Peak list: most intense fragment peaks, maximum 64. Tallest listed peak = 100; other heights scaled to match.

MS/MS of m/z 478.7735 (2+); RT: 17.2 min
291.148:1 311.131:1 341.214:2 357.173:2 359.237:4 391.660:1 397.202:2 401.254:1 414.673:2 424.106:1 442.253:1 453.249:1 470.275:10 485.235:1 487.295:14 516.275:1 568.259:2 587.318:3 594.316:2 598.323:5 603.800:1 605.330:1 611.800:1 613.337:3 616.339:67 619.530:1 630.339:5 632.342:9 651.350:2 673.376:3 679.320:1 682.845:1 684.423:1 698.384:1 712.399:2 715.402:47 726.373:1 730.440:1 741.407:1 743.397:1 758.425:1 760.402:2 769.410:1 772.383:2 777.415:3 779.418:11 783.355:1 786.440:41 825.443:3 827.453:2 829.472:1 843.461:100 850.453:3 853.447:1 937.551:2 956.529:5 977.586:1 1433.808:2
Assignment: IQVEQALR
Match probability: 0.99
Modified residues: none
Chemical formula: C41H73N13O13
Calculated monoisotopic mass: 955.5451 Da
Mass error: -13.2 ppm
Share of listed intensity explained: 66%
Cleavages seen: 5 of 7
Organism: Periconia digitata
Precursor neutral mass: 955.532 Da
Residues whose order the peaks leave open: A6-R8
Fragment matches:
341.21 → b3
357.17 → int. QVE
359.24 → y3
470.28 → y4-NH3
485.24 → int. QVEQ
487.30 → y4
598.32 → b5
616.34 → y5
651.35 → b6-H2O
698.38 → y6-NH3
715.40 → y6
825.44 → y7-H2O
843.46 → y7

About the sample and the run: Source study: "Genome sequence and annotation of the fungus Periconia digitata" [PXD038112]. The biological material was derived from Periconia digitata. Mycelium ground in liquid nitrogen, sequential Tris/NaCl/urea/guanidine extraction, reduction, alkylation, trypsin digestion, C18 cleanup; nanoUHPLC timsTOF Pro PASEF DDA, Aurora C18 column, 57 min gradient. Conditions of this sample: strain: Y3 (CNCM I-4278); material: mycelium. The peptides result from digestion with trypsin. The data come from timsTOF Pro.